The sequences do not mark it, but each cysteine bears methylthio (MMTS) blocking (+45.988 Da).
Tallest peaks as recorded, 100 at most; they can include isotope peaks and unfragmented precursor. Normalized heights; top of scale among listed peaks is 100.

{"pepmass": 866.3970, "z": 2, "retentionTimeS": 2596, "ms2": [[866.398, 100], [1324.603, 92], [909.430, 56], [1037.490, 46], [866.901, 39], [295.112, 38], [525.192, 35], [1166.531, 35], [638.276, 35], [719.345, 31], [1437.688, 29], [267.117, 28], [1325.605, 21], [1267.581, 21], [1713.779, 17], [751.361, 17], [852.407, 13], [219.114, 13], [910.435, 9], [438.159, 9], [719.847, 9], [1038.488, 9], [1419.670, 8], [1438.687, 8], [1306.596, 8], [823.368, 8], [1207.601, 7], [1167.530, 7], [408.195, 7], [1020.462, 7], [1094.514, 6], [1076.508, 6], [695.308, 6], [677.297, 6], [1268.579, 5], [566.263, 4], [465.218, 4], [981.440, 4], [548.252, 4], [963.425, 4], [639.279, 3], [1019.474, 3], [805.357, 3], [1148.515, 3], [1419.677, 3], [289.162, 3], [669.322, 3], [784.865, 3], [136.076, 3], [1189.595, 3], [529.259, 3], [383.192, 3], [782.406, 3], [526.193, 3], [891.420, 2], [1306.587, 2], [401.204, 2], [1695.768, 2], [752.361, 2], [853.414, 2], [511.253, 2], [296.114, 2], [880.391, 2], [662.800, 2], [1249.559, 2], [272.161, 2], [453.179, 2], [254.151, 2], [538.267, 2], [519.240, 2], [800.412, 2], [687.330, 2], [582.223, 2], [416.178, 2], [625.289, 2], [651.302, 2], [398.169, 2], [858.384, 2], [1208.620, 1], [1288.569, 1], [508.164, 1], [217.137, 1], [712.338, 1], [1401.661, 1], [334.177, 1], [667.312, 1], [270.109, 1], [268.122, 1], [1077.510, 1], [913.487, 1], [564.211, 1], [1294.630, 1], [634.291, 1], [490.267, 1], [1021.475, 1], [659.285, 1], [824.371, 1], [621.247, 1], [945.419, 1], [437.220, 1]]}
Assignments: 289.16 = y2 +NR, 438.16 = y3 +C, 525.19 = y4 +S, 638.28 = y5 +L, 751.36 = y6 +I, 852.41 = y7 +T, 909.43 = y8 +G, 1037.49 = y9 +Q, 519.24 = y9++, 1166.53 = y10 +E, 1267.58 = y11 +T, 634.29 = y11++, 1324.60 = y12 +G, 662.80 = y12++, 1437.69 = y13 +I, 719.35 = y13++, 784.87 = y14++ +M, 295.11 = b2 +YM, 408.20 = b3 +I, 465.22 = b4 +G, 566.26 = b5 +T, 695.31 = b6 +E, 823.37 = b7 +Q, 880.39 = b8 +G, 981.44 = b9 +T, 1094.51 = b10 +I, 1207.60 = b11 +L, 1294.63 = b12 +S, 508.16 = y4-NH3, 621.25 = y5-NH3, 891.42 = y8-H2O, 1019.47 = y9-H2O, 1020.46 = y9-NH3, 1148.52 = y10-H2O, 1249.56 = y11-H2O, 625.29 = y11-H2O++, 1306.59 = y12-H2O, 1419.67 = y13-H2O, 548.25 = b5-H2O, 677.30 = b6-H2O, 805.36 = b7-H2O, 963.43 = b9-H2O, 1076.51 = b10-H2O, 1189.60 = b11-H2O, 267.12 = a2, 437.22 = a4, 538.27 = a5, 667.31 = a6, 866.40 = prec++, 254.15 = int. IGT-H2O, 272.16 = int. IGT, 401.20 = int. IGTE, 416.18 = int. GTEQ, 136.08 = Imm-Y, 268.12 = a2 isotope, 296.11 = b2 isotope, 526.19 = y4 isotope, 639.28 = y5 isotope, 719.85 = y13++ isotope, 752.36 = y6 isotope, 824.37 = b7 isotope, 853.41 = y7 isotope, 866.90 = prec++ isotope, 910.44 = y8 isotope, 1021.48 = y9-NH3 isotope, 1038.49 = y9 isotope, 1077.51 = b10-H2O isotope, 1167.53 = y10 isotope, 1208.62 = b11 isotope, 1268.58 = y11 isotope, 1325.61 = y12 isotope, 1438.69 = y13 isotope
Sequences that fit: {"YMIGTEQGTILSCNR": "secure"}
Modified residues: only the fixed ones
Formula: C71H118N20O24S3
Error: +0.3 ppm
Explained intensity: 91%
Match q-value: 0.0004
Protein's organism: Trypanosoma brucei
Order not shown by the fragments: N14-R15

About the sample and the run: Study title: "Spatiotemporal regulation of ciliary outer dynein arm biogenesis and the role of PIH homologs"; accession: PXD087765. Source species: Trypanosoma brucei. Recorded for this sample: genotype: PIH1D1 RNAi knockdown. The digest was prepared with trypsin. For these measurements the instrument was TripleTOF 5600.